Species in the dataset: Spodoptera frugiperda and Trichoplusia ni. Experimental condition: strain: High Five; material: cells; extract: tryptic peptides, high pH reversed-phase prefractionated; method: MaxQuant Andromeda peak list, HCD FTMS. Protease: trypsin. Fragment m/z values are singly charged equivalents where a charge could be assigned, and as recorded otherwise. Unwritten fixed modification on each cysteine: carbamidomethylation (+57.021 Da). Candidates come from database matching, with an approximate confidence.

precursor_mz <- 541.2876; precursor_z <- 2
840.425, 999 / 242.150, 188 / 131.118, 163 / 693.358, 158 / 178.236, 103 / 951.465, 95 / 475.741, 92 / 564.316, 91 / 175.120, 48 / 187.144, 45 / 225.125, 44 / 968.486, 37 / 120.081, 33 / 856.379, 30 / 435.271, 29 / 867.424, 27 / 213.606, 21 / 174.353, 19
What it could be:
#1 LQFEELFR: very strong
Precursor error: +0.2 ppm; Backbone bonds with an ion: 6 of 7; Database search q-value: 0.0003; Source protein: Midasin (LOC113494871, A0A7E5VLK3); Protein's organism: Trichoplusia ni; Observed mass: 1080.561 Da; Residues whose order the peaks leave open: L6-F7
Marked peaks: y1 at 175.12; y3 at 435.27; y4 at 564.32; y5 at 693.36; y6 at 840.43; y7 at 968.49; b2 at 242.15; y7-NH3 at 951.47; y7-H2O++ at 475.74; b2-NH3 at 225.13; imm. F at 120.08